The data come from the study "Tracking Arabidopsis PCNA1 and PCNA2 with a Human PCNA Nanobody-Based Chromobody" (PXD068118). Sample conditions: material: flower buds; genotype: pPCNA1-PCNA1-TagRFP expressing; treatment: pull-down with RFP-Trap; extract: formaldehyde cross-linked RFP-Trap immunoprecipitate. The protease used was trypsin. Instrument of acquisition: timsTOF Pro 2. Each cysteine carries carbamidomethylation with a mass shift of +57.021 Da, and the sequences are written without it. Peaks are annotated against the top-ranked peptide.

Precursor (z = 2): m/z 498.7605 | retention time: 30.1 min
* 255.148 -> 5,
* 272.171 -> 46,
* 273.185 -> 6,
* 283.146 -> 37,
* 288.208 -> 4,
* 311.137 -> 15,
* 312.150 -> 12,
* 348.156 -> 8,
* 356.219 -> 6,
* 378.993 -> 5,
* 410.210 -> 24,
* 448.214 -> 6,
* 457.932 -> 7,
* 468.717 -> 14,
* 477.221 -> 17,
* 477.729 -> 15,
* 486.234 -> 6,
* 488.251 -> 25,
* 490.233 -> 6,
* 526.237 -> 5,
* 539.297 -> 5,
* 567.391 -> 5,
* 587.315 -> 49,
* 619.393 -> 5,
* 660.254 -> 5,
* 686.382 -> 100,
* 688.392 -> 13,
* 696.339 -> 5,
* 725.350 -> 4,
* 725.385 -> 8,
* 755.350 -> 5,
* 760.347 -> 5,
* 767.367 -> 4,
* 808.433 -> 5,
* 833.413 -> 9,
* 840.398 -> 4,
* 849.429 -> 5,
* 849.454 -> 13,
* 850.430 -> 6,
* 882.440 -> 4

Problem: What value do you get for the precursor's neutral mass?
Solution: First m/z − 1.00728, then × 2: 995.506 Da.

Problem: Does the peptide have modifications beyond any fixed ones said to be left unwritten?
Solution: None.

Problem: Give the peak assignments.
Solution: 272.171 = y2 +PR | 488.251 = y4 +TD | 587.315 = y5 +V | 686.382 = y6 +V | 849.454 = y7 +Y | 311.137 = b2 +FY | 410.210 = b3 +V | 725.350 = b6 +VTD | 255.148 = y2-NH3 | 283.146 = a2

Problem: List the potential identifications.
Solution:
* FYVVTDPR (99%)

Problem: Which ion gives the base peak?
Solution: m/z: 686.382 | Ion: y6 | Description: the last 6 residues (VVTDPR), charge 1+

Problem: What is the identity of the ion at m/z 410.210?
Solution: The ion at m/z 410.210 is b3, corresponding to the first 3 residues (FYV), charge 1+.